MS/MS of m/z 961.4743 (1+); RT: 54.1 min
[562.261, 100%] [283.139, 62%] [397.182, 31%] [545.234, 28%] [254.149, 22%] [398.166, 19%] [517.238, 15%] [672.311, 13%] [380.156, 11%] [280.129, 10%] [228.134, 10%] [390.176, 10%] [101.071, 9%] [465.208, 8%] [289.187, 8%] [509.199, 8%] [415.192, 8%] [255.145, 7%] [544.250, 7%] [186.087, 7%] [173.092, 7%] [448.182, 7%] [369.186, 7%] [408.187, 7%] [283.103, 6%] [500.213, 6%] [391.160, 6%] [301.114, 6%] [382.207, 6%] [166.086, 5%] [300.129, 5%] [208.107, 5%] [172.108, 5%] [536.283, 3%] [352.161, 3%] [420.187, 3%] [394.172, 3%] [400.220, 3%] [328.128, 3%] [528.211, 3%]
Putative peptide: ATVQPGQNF (0.99)
Mods: none
Formula: C42H64N12O14
Error: +0.5 ppm
Bond coverage: 6 of 8
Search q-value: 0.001
Stretches of unproven order: A1-T2, V3-Q4
Fragment assignments:
[562.261, 100%](y_5) [283.139, 62%](internal QPG) [397.182, 31%](internal PGQN) [545.234, 28%](y_5-NH3) [254.149, 22%](?) [398.166, 19%](?) [517.238, 15%](?) [672.311, 13%](?) [380.156, 11%](?) [280.129, 10%](y_2) [228.134, 10%](?) [390.176, 10%](y_3-H2O) [101.071, 9%](immonium Q) [465.208, 8%](y_4) [289.187, 8%](?) [509.199, 8%](?) [415.192, 8%](?) [255.145, 7%](?) [544.250, 7%](?) [186.087, 7%](?) [173.092, 7%](b_2) [448.182, 7%](y_4-NH3) [369.186, 7%](?) [408.187, 7%](y_3) [283.103, 6%](?) [500.213, 6%](?) [391.160, 6%](?) [301.114, 6%](?) [382.207, 6%](b_4-H2O) [166.086, 5%](y_1) [300.129, 5%](internal GQN) [208.107, 5%](?) [172.108, 5%](?) [536.283, 3%](b_6-H2O) [352.161, 3%](?) [420.187, 3%](?) [394.172, 3%](?) [400.220, 3%](b_4) [328.128, 3%](?) [528.211, 3%](?)

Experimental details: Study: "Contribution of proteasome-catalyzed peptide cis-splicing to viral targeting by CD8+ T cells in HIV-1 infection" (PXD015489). The sample analysed here came from Homo sapiens. Sample details: strain: CD4.221 HLA-C*03:03 transfectant; material: B cell line cells; treatment: HIV-1 NL4-3 infection; extract: HLA class I-bound peptides (W6/32 immunoprecipitation). The samples were not digested with a protease. Instrument for these spectra: Orbitrap Fusion Lumos.